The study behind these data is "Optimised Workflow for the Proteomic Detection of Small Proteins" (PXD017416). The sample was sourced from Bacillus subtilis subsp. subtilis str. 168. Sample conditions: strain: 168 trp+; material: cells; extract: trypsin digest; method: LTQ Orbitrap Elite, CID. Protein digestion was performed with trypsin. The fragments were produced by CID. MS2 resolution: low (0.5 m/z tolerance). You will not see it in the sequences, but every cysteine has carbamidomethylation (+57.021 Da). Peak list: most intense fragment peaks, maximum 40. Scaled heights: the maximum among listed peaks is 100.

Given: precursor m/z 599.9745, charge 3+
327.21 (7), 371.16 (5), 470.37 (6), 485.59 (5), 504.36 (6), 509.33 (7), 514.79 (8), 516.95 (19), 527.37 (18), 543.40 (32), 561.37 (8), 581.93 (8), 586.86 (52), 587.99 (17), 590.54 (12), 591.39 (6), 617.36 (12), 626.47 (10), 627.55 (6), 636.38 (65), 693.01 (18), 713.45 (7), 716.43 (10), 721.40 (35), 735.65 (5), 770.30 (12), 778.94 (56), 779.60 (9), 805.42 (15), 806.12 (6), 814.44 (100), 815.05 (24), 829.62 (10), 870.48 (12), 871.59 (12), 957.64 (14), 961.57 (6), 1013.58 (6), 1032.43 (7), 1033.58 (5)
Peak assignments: 470.37 y9-H2O 2+; 509.33 b6-H2O; 514.79 y10 2+; 527.37 b6; 543.40 y11 2+ or y17 3+; 561.37 y5; 586.86 y12 2+; 626.47 b7; 636.38 y13 2+; 693.01 y14 2+; 713.45 b8; 721.40 y15 2+; 778.94 y16 2+; 805.42 y17-H2O 2+; 814.44 y17 2+; 957.64 y9
Sequence: GLADGLVSGAAHSTADTVR
Reliability: very high
PTMs: none
Formula: C74H124N24O28
Error: -0.0 ppm
Protein match: Phosphate acetyltransferase (pta, P39646)
Measured neutral mass: 1796.902 Da
Residues the ladder does not order: G1-L2, A11-T14, A15-R19